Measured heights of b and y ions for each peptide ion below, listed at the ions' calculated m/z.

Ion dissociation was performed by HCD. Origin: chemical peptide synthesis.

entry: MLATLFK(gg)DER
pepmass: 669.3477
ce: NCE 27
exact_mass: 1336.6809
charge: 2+
productMz: [1206.648, 1093.564, 1034.534, 1022.527, 921.479, 919.507, 808.395, 661.326, 603.828, 547.285, 530.301, 511.767, 461.243, 419.188, 417.217, 316.169, 304.162, 245.132, 175.119]
intensity: [0.10, 0.99, 0.06, 0.73, 0.55, 0.05, 1.00, 0.45, 0.09, 0.34, 0.07, 0.11, 0.07, 0.11, 0.18, 0.30, 0.30, 0.66, 0.09]
ion: ["y9", "y8", "b8", "y7", "y6", "b7", "y5", "y4", "y9^2", "y8^2", "b5", "y7^2", "y6^2", "y3", "b4", "b3", "y2", "b2", "y1"]

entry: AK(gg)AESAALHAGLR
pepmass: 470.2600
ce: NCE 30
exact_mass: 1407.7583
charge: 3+
productMz: [895.511, 856.452, 808.479, 743.368, 737.442, 672.331, 669.368, 666.405, 553.320, 548.299, 532.778, 512.780, 448.259, 416.262, 404.743, 385.219, 369.224, 345.224, 333.706, 314.182, 277.164, 175.119]
intensity: [0.21, 0.05, 0.08, 0.10, 0.19, 0.04, 0.06, 0.21, 0.52, 1.00, 0.04, 0.20, 0.33, 0.40, 0.08, 0.05, 0.09, 0.12, 0.08, 0.12, 0.27, 0.08]
ion: ["y9", "b8", "y8", "b7", "y7", "b6", "y12^2", "y6", "y5", "y11^2", "b10^2", "y10^2", "y9^2", "y4", "y8^2", "b3", "y7^2", "y3", "y6^2", "b2", "y5^2", "y1"]

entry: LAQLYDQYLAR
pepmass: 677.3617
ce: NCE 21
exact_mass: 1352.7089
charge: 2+
productMz: [1240.632, 1179.604, 1169.595, 1108.567, 1041.536, 995.483, 928.452, 832.420, 765.389, 704.361, 650.362, 620.820, 589.334, 585.301, 522.303, 521.272, 464.730, 426.271, 359.240, 313.187, 246.156, 185.128, 175.119]
intensity: [0.03, 0.04, 0.11, 0.08, 0.57, 0.06, 1.00, 0.05, 0.54, 0.06, 0.15, 0.18, 0.20, 0.96, 0.14, 0.02, 0.02, 0.37, 0.12, 0.75, 0.22, 0.15, 0.11]
ion: ["y10", "b10", "y9", "b9", "y8", "b8", "y7", "b7", "y6", "b6", "y5", "y10^2", "b5", "y9^2", "y4", "y8^2", "y7^2", "b4", "y3", "b3", "y2", "b2", "y1"]

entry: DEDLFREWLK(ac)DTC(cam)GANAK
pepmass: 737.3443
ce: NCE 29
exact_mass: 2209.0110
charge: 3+
productMz: [1204.563, 1119.546, 1091.479, 1006.462, 983.478, 925.965, 905.400, 869.422, 836.357, 795.888, 776.357, 721.330, 620.282, 503.735, 460.251, 403.230, 360.104, 332.193, 245.077, 218.150, 147.113]
intensity: [0.50, 0.08, 0.47, 0.70, 0.95, 0.42, 0.25, 0.46, 1.00, 0.27, 0.16, 0.47, 0.50, 0.20, 0.28, 0.05, 0.58, 0.10, 0.47, 0.05, 0.19]
ion: ["b9", "y10", "b8", "y9", "y16^2", "y15^2", "b7", "y14^2", "y8", "y13^2", "b6", "y7", "y6", "y9^2", "y5", "y4", "b3", "y3", "b2", "y2", "y1"]

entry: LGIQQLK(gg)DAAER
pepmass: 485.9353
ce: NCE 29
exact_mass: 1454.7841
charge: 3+
productMz: [1172.602, 1044.543, 916.485, 803.401, 671.857, 653.398, 643.347, 586.805, 561.263, 541.304, 540.314, 522.775, 458.746, 446.236, 412.255, 402.204, 375.199, 304.162, 284.197, 175.119, 171.113]
intensity: [0.04, 0.15, 0.18, 0.36, 0.31, 0.08, 0.16, 0.13, 1.00, 0.04, 0.17, 0.03, 0.15, 0.39, 0.10, 0.27, 0.25, 0.10, 0.06, 0.12, 0.20]
ion: ["y9", "y8", "y7", "y6", "y11^2", "b6", "y10^2", "y9^2", "y5", "b9^2", "b5", "y8^2", "y7^2", "y4", "b4", "y6^2", "y3", "y2", "b3", "y1", "b2"]

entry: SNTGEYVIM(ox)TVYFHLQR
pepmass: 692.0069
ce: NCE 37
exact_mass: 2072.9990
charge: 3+
productMz: [1323.688, 1210.604, 1063.568, 962.521, 863.452, 700.389, 662.348, 605.805, 553.320, 432.230, 416.262, 303.178, 303.130, 277.164, 202.082, 175.119]
intensity: [0.15, 0.21, 0.69, 0.34, 1.00, 0.54, 0.09, 0.12, 0.45, 0.10, 0.29, 0.16, 0.05, 0.06, 0.56, 0.43]
ion: ["y10", "y9", "y8", "y7", "y6", "y5", "y10^2", "y9^2", "y4", "y6^2", "y3", "y2", "b3", "y4^2", "b2", "y1"]

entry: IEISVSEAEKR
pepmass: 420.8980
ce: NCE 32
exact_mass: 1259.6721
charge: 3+
productMz: [905.469, 818.437, 719.368, 632.336, 574.301, 509.780, 503.294, 453.238, 432.257, 409.722, 360.188, 316.672, 303.214, 252.150, 243.134, 175.119]
intensity: [0.62, 0.26, 1.00, 0.20, 0.03, 0.10, 0.24, 0.24, 0.06, 0.11, 0.21, 0.02, 0.22, 0.03, 0.33, 0.14]
ion: ["y8", "y7", "y6", "y5", "y10^2", "y9^2", "y4", "y8^2", "y3", "y7^2", "y6^2", "y5^2", "y2", "y4^2", "b2", "y1"]

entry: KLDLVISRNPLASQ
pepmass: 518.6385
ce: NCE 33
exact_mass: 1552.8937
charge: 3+
productMz: [1039.626, 925.583, 872.458, 704.420, 682.450, 660.904, 625.385, 599.351, 568.843, 520.317, 515.282, 470.297, 463.295, 357.213, 305.146, 242.186, 234.108, 147.076]
intensity: [0.04, 0.01, 0.02, 0.09, 0.03, 0.31, 0.33, 0.01, 0.27, 0.61, 0.02, 0.09, 0.04, 0.09, 0.08, 0.06, 0.75, 1.00]
ion: ["b9", "b8", "y8", "b13^2", "b6", "b12^2", "b11^2", "y11^2", "b10^2", "b9^2", "y5", "b4", "b8^2", "b3", "y3", "b2", "y2", "y1"]